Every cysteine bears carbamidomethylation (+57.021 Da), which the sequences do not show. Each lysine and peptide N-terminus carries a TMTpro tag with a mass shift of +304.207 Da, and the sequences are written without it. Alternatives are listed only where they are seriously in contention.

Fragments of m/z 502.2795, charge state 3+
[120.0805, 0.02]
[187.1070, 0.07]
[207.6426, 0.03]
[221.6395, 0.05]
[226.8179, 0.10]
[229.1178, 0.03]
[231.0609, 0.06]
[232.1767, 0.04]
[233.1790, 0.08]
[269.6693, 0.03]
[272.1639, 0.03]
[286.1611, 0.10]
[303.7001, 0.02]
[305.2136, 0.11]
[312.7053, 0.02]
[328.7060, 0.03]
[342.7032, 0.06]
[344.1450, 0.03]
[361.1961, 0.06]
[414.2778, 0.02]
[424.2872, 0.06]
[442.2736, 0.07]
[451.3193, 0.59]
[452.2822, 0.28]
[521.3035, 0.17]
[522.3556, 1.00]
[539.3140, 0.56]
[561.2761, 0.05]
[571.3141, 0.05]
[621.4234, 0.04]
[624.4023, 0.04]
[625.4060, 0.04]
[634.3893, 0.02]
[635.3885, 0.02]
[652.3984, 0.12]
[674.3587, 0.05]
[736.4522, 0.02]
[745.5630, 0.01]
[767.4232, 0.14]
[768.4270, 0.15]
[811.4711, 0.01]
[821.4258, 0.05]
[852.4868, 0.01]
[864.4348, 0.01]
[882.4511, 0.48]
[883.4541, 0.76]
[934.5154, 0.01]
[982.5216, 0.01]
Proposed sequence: HELFIAEWR
Certainty: 0.90
Precursor error: +0.5 ppm
Intensity explained: 12%
Neutral mass: 1503.817 Da
Residues whose order the peaks leave open: A6-E7, W8-R9
Interpreted peaks: 305.2136 -> whole tag | 286.1611 -> b2^2+ | 442.2736 -> b1 | 342.7032 -> b3^2+ | 361.1961 -> y2 | 221.6395 -> b1^2+ | 561.2761 -> y4 | 674.3587 -> y5 | 821.4258 -> y6 | 571.3141 -> b2 | 120.0805 -> imm(F) | 414.2778 -> a1 | 934.5154 -> y7

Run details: The digestion used trypsin. MS instrument: Orbitrap Fusion Lumos.